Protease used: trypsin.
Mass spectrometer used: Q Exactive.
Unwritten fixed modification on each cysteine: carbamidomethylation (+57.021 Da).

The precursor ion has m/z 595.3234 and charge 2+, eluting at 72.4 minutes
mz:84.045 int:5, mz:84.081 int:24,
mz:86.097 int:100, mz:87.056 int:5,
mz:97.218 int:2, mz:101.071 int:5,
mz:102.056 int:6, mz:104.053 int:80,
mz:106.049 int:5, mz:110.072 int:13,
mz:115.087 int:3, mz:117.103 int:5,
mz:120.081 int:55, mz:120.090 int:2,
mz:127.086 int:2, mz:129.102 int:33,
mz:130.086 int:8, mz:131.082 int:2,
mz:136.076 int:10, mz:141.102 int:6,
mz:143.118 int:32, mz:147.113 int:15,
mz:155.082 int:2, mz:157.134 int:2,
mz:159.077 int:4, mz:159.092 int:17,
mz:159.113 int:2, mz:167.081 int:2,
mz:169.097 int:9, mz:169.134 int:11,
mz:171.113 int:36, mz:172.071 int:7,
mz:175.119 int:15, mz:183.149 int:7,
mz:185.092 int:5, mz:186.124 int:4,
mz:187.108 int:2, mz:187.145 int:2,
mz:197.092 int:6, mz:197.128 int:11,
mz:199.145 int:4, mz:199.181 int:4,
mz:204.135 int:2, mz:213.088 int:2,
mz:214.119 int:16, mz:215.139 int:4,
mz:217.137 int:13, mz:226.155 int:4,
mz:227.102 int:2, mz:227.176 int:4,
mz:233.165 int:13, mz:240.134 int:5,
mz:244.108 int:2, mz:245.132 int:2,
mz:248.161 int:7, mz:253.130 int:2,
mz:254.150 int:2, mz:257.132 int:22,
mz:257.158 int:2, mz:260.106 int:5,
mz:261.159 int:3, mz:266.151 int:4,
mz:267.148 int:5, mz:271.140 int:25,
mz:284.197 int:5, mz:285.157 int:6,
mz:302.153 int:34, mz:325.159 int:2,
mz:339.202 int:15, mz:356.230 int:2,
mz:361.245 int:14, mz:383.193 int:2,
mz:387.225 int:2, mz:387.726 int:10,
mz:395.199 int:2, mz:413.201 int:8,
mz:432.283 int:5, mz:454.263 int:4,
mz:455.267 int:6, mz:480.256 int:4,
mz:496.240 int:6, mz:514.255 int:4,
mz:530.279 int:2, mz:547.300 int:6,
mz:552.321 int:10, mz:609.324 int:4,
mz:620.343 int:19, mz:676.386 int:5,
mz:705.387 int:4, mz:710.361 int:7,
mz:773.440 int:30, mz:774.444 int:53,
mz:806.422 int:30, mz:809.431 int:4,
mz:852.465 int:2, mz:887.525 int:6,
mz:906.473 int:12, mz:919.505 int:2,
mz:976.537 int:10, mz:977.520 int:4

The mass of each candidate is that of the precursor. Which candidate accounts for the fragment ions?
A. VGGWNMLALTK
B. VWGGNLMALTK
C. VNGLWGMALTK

Final answer: C, VNGLWGMALTK.

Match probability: 99%
Peak annotations: 84.081 [K-NH3 immonium], 86.097 [L/I immonium], 87.056 [N immonium], 104.053 [M immonium], 129.102 [y1-H2O+], 130.086 [y1-NH3+], 147.113 [y1+], 159.092 [W immonium], 186.124 [a2+], 197.092 [b2-NH3+], 214.119 [b2+], 248.161 [y2+], 253.130 [b3-H2O+], 260.106 [GMA internal], 271.140 [b3+], 285.157 [NGL internal], 361.245 [y3+], 395.199 [y7-NH3++], 432.283 [y4+], 480.256 [y9-NH3++], 620.343 [y6+], 806.422 [y7+], 919.505 [y8+], 976.537 [y9+]
Probable co-eluting peptide: VALPVYPFQR/2 at m/z 595.34, with 171.113 [b2+], 175.119 [y1+], 284.197 [b3+], 547.300 [y4+], 710.361 [y5+], 809.431 [y6+]